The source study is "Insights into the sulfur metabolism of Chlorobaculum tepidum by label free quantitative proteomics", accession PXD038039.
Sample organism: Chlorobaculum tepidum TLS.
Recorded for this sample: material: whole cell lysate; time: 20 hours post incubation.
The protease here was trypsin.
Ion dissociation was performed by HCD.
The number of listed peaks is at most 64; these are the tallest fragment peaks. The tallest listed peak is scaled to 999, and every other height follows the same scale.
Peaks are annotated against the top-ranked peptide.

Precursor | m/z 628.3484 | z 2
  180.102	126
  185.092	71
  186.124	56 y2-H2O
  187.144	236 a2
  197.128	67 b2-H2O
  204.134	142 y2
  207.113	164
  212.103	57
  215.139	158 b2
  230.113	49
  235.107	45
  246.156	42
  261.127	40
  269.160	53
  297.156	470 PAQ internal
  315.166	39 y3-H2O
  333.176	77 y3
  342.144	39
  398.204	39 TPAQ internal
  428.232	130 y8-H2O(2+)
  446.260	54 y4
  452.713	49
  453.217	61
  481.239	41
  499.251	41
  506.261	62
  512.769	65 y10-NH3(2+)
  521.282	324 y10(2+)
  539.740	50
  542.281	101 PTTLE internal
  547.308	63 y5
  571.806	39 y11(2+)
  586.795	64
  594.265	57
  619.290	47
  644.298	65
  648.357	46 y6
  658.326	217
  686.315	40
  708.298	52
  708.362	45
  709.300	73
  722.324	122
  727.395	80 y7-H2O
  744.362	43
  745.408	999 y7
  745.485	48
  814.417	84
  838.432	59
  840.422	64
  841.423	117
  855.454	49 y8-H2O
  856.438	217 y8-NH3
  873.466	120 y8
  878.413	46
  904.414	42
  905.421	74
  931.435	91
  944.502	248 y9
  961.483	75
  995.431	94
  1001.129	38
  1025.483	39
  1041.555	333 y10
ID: ITPAQPTTLEGK (0.99)
Elemental formula: C55H94N14O19
Monoisotopic mass: 1254.6820 Da
Backbone bonds with an ion: 10 of 11
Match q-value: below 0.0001
Protein match: ATP-dependent RecD2 DNA helicase (recD2, Q8KCL3)
Location: 78-89
Taxon: Chlorobaculum tepidum
Neutral mass: 1254.682 Da